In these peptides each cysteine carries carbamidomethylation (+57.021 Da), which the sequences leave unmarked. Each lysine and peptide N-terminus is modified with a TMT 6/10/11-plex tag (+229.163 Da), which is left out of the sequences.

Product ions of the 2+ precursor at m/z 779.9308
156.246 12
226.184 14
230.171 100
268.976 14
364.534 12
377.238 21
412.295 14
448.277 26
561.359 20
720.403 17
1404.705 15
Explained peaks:
  720.403 y4+
  377.238 b1+ +F
  448.277 b2+ +A
  561.359 b3+ +L
  230.171 cleaved tag
Top candidate: FALYDENTK
How sure: secure, 99%
Modified residues: only the fixed ones
Molecular formula: C66[13C]8H113N13[15N]2O21
Bonds covered: 4 of 8
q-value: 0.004
Protein's organism: Homo sapiens
Neutral mass: 1557.847 Da
Peptide ends: one end was not made by the enzyme
Order not shown by the fragments: Y4-D5, E6-K9

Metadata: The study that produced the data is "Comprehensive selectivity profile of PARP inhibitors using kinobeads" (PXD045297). Sample origin: Homo sapiens. The sample: material: lysate mix of HEK293, K-562, HepG2 cells and placenta; method: kinobeads pull-down, TMT labelled. Proteins were subjected to digestion with trypsin.